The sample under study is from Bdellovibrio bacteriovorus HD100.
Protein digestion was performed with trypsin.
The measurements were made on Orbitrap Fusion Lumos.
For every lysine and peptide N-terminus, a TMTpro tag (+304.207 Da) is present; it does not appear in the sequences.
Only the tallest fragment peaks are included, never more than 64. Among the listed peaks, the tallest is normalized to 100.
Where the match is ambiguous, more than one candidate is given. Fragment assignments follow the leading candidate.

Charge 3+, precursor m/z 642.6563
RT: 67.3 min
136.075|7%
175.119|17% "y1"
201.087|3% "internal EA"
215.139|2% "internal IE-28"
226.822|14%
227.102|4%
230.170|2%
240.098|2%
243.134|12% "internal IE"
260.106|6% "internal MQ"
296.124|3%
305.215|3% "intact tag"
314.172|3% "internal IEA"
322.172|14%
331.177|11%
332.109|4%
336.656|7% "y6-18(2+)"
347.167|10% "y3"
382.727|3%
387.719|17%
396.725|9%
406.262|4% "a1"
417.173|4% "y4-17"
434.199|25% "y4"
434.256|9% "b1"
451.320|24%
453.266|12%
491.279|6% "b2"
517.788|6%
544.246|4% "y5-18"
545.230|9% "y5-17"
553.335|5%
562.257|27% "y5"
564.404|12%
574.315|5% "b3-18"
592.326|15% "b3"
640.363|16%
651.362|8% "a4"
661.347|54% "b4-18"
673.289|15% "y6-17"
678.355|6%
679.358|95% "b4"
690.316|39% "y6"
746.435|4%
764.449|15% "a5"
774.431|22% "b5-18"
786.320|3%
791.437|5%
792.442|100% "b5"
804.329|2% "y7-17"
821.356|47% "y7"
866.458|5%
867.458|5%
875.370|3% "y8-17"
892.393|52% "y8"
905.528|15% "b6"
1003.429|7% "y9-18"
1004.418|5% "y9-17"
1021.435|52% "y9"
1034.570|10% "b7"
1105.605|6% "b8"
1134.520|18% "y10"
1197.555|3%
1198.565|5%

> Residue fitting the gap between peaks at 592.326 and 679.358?
Observed 87.032, residue mass 87.032, matched to serine (S).

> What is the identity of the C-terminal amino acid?
Arginine, written R.

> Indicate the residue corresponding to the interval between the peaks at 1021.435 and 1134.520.
The peaks are 113.085 apart, matching leucine or isoleucine (L/I) with residue mass 113.084.

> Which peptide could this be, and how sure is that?
#1 EGTSIIEAMQQSGDR, 99%

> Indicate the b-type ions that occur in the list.
b1, b2, b3, b4, b5, b6, b7 and b8.